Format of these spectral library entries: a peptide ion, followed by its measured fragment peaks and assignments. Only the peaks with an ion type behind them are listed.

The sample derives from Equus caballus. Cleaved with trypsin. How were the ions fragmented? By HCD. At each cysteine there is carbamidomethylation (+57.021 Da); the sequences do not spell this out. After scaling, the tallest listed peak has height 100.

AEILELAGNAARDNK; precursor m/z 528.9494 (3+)
201.0871,100 <b2>
173.0922,81 <a2>
916.4614,78 <y9>
243.1332,76 <int(EI)>
215.1393,72 <int(EI-CO)>
845.4239,67 <y8>
147.1129,48 <y1>
199.1809,40 <int(IL-CO)>
227.1760,37 <int(IL)>
261.1566,27 <y2>
1029.5470,25 <y10>
356.2178,25 <int(EIL)>
314.1721,24 <b3>
899.4362,22 <y9-NH3>
458.7336,20 <y9 2+>
515.2715,20 <y10 2+>
828.3927,19 <y8-NH3>
603.3229,18 <y5>
674.3604,17 <y6>
579.7957,17 <y11 2+>
1158.5886,16 <y11>
423.2155,16 <y8 2+>
157.1335,15 <int(LA-CO)>
636.3380,13 <y12 2+>
185.1289,12 <int(LA)>
1012.5139,12 <y10-NH3>
244.1335,12 <y2-NH3>
570.7892,10 <y11-H2O 2+>
898.4427,10 <y9-H2O>
Confidence in the match: 99%

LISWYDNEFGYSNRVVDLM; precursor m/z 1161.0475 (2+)
199.1805,100 <a2>
159.0917,89 <Imm-W>
1153.5673,87 <y10>
274.1185,84 <int(SW)>
1300.6355,81 <y11>
246.1237,63 <int(SW-CO)>
227.1753,61 <b2>
1658.7512,52 <y14>
933.4852,47 <y8>
1543.7167,44 <y13>
1821.8136,43 <y15>
314.2075,34 <b3>
201.1233,30 <int(IS)>
296.1965,24 <b3-H2O>
1429.6743,23 <y12>
1096.5427,22 <y9>
437.1818,20 <int(SWY)>
846.4557,18 <y7>
2094.9209,17 <y17>
322.1549,15 <int(WY-CO)>
482.2764,15 <b4-H2O>
229.1183,13 <int(DL)>
732.4037,12 <y6>
1641.7155,12 <y14-NH3>
263.1416,11 <y2>
369.1916,9 <int(ISW-H2O)>
522.1838,9 <int(YDNE)>
393.1381,9 <int(YDN)>
256.1088,9 <int(SW-H2O)>
552.2067,8 <int(SWYD)>
1168.5383,8 <b9>
1526.6968,8 <y13-NH3>
150.0585,8 <y1>
1804.7699,8 <y15-NH3>
550.2664,8 <int(ISWY)>
244.0921,7 <int(NE)>
350.1499,7 <int(WY)>
359.1198,7 <int(DNE)>
1411.6621,7 <y12-H2O>
1745.7806,7 <b14>
387.2033,7 <int(ISW)>
465.1774,6 <int(WYD)>
Confidence in the match: 99%

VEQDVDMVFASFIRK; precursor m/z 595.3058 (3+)
868.5038,100 <y7>
201.1230,87 <a2>
650.3997,53 <y5>
721.4370,52 <y6>
967.5743,46 <y8>
229.1181,44 <b2>
330.1285,28 <int(DVD)>
147.1129,24 <y1>
1213.6431,23 <y10>
244.0924,23 <int(QD)>
563.3638,14 <y4>
215.1027,13 <int(DV)>
235.1071,12 <int(SF)>
187.1078,12 <int(DV-CO)>
247.0751,11 <int(DM)>
851.4758,8 <y7-NH3>
346.1434,7 <int(VDM)>
607.3242,7 <y10 2+>
484.2870,6 <y8 2+>
378.1833,6 <int(MVF)>
219.0808,5 <int(DM-CO)>
Confidence in the match: 99%